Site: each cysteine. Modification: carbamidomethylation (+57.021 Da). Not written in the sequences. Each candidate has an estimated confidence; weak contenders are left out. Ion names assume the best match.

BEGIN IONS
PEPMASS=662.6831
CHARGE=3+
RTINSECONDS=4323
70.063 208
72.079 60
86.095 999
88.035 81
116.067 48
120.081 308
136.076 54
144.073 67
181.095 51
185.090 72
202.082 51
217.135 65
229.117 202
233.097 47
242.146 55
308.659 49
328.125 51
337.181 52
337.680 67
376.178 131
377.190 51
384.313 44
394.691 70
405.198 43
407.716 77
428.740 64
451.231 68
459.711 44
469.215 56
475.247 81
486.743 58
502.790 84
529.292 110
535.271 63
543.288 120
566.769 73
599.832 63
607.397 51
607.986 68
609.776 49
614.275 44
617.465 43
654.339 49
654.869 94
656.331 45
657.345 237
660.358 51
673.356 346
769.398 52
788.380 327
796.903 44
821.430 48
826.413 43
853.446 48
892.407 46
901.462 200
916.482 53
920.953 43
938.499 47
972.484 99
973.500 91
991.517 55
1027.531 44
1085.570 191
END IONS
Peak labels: 376.18 = y3 +NDK; 475.25 = y4 +V; 673.36 = y6 +PT; 337.18 = y6(2+); 788.38 = y7 +D; 394.69 = y7(2+); 901.46 = y8 +I; 451.23 = y8(2+); 407.72 = b7(2+); 972.48 = b9 +TG; 486.74 = b9(2+); 1085.57 = b10 +I; 543.29 = b10(2+); 599.83 = b11(2+) +I; 657.35 = b12(2+) +D; 656.33 = y6-NH3; 217.14 = a2; 229.12 = int. ID; 70.06 = imm(P); 72.08 = imm(V); 86.10 = imm(L/I); 120.08 = imm(F); 136.08 = imm(Y)
Call: FPGLHVYTGIIDPTVNDK (confidence 0.90)
Mods: none | Molecular formula: C92H140N22O27 | Error: +0.8 ppm | Explained intensity: 64% | Cleavages seen: 7 of 17 | Source protein: uracil phosphoribosyltransferase (L484_016969, W9QG49) | Protein positions: 258-275 | Observed mass: 1985.027 Da | Order taken from the database: F1-Y7, T8-G9, P13-T14, N16-K18

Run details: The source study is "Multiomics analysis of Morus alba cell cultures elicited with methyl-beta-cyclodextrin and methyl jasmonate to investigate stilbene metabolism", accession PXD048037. Organism: Morus alba. Sample details: material: suspension culture cells; extract: total protein, phenol extraction, tryptic digest. The protease used was trypsin. Peptides were fragmented with CID and the spectra were recorded on 6550 iFunnel Q-TOF LC/MS.